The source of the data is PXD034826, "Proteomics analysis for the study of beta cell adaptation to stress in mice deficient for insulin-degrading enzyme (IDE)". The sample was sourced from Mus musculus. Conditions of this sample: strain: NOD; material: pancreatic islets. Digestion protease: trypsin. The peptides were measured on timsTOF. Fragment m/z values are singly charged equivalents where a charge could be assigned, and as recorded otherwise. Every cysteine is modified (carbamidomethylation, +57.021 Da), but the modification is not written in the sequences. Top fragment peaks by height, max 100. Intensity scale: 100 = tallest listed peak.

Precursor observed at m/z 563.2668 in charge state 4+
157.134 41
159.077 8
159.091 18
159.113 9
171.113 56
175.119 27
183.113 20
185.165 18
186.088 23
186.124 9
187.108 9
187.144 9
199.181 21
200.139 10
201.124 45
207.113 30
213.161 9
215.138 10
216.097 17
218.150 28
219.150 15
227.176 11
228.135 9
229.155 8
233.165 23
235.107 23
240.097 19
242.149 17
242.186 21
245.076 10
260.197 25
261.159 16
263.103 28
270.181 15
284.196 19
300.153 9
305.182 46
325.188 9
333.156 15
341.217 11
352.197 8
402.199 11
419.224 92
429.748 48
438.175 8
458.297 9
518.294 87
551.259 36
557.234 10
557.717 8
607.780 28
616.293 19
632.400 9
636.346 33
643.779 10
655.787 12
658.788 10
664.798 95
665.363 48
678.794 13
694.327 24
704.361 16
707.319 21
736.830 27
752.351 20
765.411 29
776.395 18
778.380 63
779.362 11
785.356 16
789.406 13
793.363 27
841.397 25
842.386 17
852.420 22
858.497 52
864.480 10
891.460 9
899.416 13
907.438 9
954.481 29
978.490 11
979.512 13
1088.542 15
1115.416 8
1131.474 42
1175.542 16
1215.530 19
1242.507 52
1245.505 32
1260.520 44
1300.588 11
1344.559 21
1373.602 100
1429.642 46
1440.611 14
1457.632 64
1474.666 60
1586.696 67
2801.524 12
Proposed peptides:
#1 LGEHNINVLEGNEQFVNSAK + a calcium ion in place of two protons (+37.947 Da) (site open) (90%)
Interpreted peaks:
159.077	internal SA
171.113	b2
185.165	internal VL-CO
200.139	y2-H2O
201.124	y2-NH3
213.161	internal VL
218.150	y2
228.135	internal NI
300.153	b3
305.182	y3
402.199	y4-NH3
419.224	y4
438.175	internal GEHN
518.294	y5
551.259	b5
607.780	b11 2+
655.787	b12-H2O 2+
664.798	b12 2+
665.363	y6
678.794	y12-NH3 2+
736.830	y13 2+
776.395	y7-NH3
778.380	b7
785.356	y14-NH3 2+
841.397	y15-H2O 2+
1242.507	y11-H2O
1260.520	y11
1373.602	y12
1429.642	a13
1440.611	b13-NH3
1457.632	b13
1586.696	y14